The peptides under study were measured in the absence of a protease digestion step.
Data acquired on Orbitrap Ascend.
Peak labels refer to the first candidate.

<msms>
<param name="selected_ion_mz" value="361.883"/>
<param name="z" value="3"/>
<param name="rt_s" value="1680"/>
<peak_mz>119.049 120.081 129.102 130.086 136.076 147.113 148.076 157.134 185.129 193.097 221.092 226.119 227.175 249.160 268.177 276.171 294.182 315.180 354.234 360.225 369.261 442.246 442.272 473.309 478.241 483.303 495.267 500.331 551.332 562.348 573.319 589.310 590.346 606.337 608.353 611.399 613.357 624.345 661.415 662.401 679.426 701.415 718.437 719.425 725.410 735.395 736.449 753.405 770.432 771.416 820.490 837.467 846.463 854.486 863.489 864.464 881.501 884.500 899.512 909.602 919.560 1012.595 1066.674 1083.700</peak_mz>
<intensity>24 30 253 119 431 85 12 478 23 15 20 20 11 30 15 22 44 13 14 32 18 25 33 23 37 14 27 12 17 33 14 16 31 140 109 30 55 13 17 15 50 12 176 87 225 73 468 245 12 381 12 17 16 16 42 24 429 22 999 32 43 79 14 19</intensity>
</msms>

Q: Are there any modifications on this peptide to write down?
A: No modification to report.

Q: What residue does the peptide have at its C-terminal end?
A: That is lysine (K).

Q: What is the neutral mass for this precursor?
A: Neutral mass: 1082.627 Da; formula: (m/z − 1.00728) × 3.

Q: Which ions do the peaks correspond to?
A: 147.113 = y(1), 294.182 = y(2), 679.426 = y(5), 736.449 = y(6), 899.512 = y(7), 1012.595 = y(8), 185.129 = b(2), 129.102 = y(1)-H2O, 130.086 = y(1)-NH3, 276.171 = y(2)-H2O, 661.415 = y(5)-H2O, 662.401 = y(5)-NH3, 718.437 = y(6)-H2O, 719.425 = y(6)-NH3, 881.501 = y(7)-H2O, 157.134 = a(2), 193.097 = int YG-CO, 221.092 = int YG, 315.180 = int GTR, 478.241 = int YGTR, 120.081 = imm F, 136.076 = imm Y

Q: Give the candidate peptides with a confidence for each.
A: AIYGTRKFK - 99%
Likely interfering peptide: RVLNKLGGVK, charge 3, m/z 361.90; its peaks: 360.225 = y(4), 369.261 = b(3), 473.309 = y(5), 483.303 = b(4), 611.399 = b(5)